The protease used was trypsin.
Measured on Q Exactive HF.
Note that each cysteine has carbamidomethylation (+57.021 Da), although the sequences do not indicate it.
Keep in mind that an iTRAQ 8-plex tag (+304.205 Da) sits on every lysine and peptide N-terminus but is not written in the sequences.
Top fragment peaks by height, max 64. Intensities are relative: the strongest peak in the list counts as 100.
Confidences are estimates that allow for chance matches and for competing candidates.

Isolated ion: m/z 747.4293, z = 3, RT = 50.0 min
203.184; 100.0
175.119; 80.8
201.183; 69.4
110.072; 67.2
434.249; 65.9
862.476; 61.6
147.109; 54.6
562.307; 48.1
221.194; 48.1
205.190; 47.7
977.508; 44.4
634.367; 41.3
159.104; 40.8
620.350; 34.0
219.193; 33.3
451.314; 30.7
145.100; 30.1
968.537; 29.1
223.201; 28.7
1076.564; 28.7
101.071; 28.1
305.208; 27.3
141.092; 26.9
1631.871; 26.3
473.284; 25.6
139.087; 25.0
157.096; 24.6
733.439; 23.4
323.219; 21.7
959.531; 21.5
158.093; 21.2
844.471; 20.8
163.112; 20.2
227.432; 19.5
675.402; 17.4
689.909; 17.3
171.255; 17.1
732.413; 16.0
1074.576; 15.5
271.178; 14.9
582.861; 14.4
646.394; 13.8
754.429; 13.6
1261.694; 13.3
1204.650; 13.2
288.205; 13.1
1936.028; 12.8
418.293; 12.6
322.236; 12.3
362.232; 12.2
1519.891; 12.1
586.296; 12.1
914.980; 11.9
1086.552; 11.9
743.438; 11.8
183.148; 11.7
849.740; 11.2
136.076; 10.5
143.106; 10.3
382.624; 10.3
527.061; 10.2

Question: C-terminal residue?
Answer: R = arginine.

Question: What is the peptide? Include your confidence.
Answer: EQIGKVDEIFGQLR - 99%

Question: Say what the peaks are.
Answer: 175.119 (y1), 288.205 (y2), 473.284 (y4), 620.350 (y5), 733.439 (y6), 862.476 (y7), 977.508 (y8), 1076.564 (y9), 434.249 (b1), 562.307 (b2), 675.402 (b3), 732.413 (b4), 582.861 (b5 2+), 689.909 (b7 2+), 754.429 (b8 2+), 158.093 (y1-NH3), 271.178 (y2-NH3), 844.471 (y7-H2O), 1936.028 (b12-NH3), 968.537 (b12-NH3 2+), 101.071 (immonium Q)

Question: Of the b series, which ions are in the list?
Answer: b1, b2, b3, b4, b5, b7 and b8.

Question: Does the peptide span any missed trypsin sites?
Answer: Missed cleavages: 1; C-terminal to K5.

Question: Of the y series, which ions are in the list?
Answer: y1, y2, y4, y5, y6, y7, y8 and y9.

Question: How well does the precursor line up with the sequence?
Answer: The deviation from the calculated m/z of 747.4335 is -5.6 ppm.